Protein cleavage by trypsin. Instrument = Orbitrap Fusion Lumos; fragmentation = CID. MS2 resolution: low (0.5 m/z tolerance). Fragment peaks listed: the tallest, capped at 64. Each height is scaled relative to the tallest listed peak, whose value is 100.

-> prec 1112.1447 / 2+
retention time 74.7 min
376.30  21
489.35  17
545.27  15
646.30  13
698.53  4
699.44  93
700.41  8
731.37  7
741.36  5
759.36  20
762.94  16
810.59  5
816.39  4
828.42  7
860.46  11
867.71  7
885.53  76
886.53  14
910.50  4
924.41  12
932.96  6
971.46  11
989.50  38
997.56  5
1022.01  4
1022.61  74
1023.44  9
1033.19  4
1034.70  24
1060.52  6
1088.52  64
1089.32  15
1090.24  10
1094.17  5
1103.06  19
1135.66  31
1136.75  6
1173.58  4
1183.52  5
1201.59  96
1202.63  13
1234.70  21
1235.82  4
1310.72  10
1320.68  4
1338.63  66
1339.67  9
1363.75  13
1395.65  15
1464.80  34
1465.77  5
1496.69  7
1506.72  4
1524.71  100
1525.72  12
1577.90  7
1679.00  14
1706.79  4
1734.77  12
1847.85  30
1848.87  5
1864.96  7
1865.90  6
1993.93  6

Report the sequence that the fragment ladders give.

The precursor m/z of 1112.1447 at charge 2+ translates to a neutral mass of 2222.275 Da.

Here is the y series, read from the C-terminus and starting from water plus a proton (19.018):
y1 376.30: +357.28 = K(+229.16)
y2 489.35: +113.05 = L/I
y4 699.44: +210.09 = a mass that would fit L/I + P
y5 828.42: +128.98 = E
y6 885.53: +57.11 = G
y7 1022.61: +137.08 = H
y8 1135.66: +113.05 = L/I
y9 1234.70: +99.04 = V
y10 1363.75: +129.05 = E
y11 1464.80: +101.05 = T
y12 1577.90: +113.10 = L/I
y13 1679.00: +101.10 = T
y ion 1864.96: +185.96 = a mass that would fit W, or A + D, or E + G, or S + V
From the final y ion to the full peptide (MH+): 358.32 = E with the terminal +229.16

The b-ion series, read from the N-terminus, with a start of 1.007 (one proton):
b ion 545.27: +544.26 = a mass that would fit E + W, after taking off the terminal +229.16
b ion 646.30: +101.03 = T
b ion 759.36: +113.06 = L/I
b ion 860.46: +101.10 = T
b ion 989.50: +129.04 = E
b ion 1088.52: +99.02 = V
b ion 1201.59: +113.07 = L/I
b ion 1338.63: +137.04 = H
b ion 1395.65: +57.02 = G
b ion 1524.71: +129.06 = E
b ion 1734.77: +210.06 = a mass that would fit L/I + P
b ion 1847.85: +113.08 = L/I
(MH+ - H2O) less the final b ion: 357.42 = K(+229.16)

Reading, N- to C-terminus: (tmt)-E<185.96>TLTEVLHGE<210.06>LK(tmt) (unresolved stretches are given as masses). I and L are not distinguished.

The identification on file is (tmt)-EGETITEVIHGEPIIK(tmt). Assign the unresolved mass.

185.96: GE, 186.064 by calculation
210.06: PI, 210.137 by calculation
Total: 2222.256 Da calculated, 2222.275 Da from the precursor.

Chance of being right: 99%
Ions assigned: 376.30: y1+ | 489.35: y2+ | 545.27: b3+ | 646.30: b4+ | 699.44: y4+ | 700.41: y4+ isotope | 731.37: a5+ | 741.36: b5-H2O+ | 759.36: b5+ | 762.94: b12++ | 810.59: y5-H2O+ | 828.42: y5+ | 860.46: b6+ | 885.53: y6+ | 886.53: y6+ isotope | 932.96: y15++ | 971.46: b7-H2O+ | 989.50: b7+ | 1022.61: y7+ | 1023.44: y7+ isotope | 1060.52: a8+ | 1088.52: b8+ | 1089.32: b8+ isotope | 1103.06: precursor-H2O++ | 1135.66: y8+ | 1136.75: y8+ isotope | 1173.58: a9+ | 1183.52: b9-H2O+ | 1201.59: b9+ | 1202.63: b9+ isotope | 1234.70: y9+ | 1235.82: y9+ isotope | 1310.72: a10+ | 1320.68: b10-H2O+ | 1338.63: b10+ | 1339.67: b10+ isotope | 1363.75: y10+ | 1395.65: b11+ | 1464.80: y11+ | 1465.77: y11+ isotope | 1496.69: a12+ | 1506.72: b12-H2O+ | 1524.71: b12+ | 1525.72: b12+ isotope | 1577.90: y12+ | 1679.00: y13+ | 1706.79: a14+ | 1734.77: b14+ | 1847.85: b15+ | 1848.87: b15+ isotope | 1864.96: y15+ | 1865.90: y15+ isotope